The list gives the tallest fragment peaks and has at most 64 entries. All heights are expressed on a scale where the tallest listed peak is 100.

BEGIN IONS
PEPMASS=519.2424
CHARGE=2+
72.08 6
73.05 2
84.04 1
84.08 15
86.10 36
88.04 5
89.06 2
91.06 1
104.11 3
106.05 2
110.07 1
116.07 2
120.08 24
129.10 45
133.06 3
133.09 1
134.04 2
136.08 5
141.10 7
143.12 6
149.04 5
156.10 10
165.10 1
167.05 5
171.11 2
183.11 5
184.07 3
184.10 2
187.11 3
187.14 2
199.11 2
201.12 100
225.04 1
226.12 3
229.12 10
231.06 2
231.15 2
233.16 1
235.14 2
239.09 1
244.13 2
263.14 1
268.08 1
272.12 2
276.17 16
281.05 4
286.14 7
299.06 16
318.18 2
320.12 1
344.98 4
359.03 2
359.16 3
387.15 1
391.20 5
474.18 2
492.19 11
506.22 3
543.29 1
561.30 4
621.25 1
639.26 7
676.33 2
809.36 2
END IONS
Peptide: DIGLFKDDD
Probability correct: 0.65
Observed mass: 1036.470 Da
Peak identities: 84.08 -> K-NH3 immonium; 86.10 -> L/I immonium; 88.04 -> a1; 120.08 -> F immonium; 134.04 -> y1; 143.12 -> int. IG-CO; 171.11 -> int. IG; 201.12 -> a2; 229.12 -> b2; 231.06 -> y2-H2O; 244.13 -> int. KD; 276.17 -> int. FK; 286.14 -> b3; 318.18 -> int. GLF; 359.16 -> int. KDD; 391.20 -> int. FKD; 474.18 -> y4-H2O; 492.19 -> y4; 506.22 -> int. FKDD; 621.25 -> y5-H2O; 639.26 -> y5; 809.36 -> y7

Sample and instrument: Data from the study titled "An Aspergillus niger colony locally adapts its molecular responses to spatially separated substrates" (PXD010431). organism=Aspergillus niger. Sample details: extract: tryptic peptides. The proteins had been digested by trypsin. The mass spectrometer was Q Exactive.